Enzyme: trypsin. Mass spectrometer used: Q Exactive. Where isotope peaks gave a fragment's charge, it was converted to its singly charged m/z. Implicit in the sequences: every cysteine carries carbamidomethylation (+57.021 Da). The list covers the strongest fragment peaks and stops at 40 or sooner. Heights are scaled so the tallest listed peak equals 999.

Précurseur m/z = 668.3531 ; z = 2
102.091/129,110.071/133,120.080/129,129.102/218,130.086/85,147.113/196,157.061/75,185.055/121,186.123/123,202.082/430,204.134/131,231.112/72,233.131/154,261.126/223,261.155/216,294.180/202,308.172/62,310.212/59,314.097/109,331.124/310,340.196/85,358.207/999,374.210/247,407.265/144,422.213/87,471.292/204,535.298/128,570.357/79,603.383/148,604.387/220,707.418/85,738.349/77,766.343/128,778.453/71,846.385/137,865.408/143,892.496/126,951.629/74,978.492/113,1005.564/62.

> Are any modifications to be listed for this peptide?
No, none.

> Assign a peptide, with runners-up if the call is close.
  SNELNAHVLPGGK | 0.99

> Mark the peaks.
147.113	y1
204.134	y2
261.155	y3
358.207	y4
471.292	y5
570.357	y6
707.418	y7
778.453	y8
892.496	y9
202.082	b2
331.124	b3
766.343	b7
865.408	b8
978.492	b9
129.102	y1-H2O
130.086	y1-NH3
186.123	y2-H2O
340.196	y4-H2O
185.055	b2-NH3
314.097	b3-NH3
738.349	a7
308.172	internal-AHV
310.212	internal-VLP
422.213	internal-NAHV
110.071	immonium H

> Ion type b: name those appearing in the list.
b2, b3, b7, b8 and b9.

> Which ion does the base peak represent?
Ion: y4. m/z: 358.207. Corresponds to the last 4 residues (PGGK), charge 1+.

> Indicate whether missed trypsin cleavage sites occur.
Count: 0.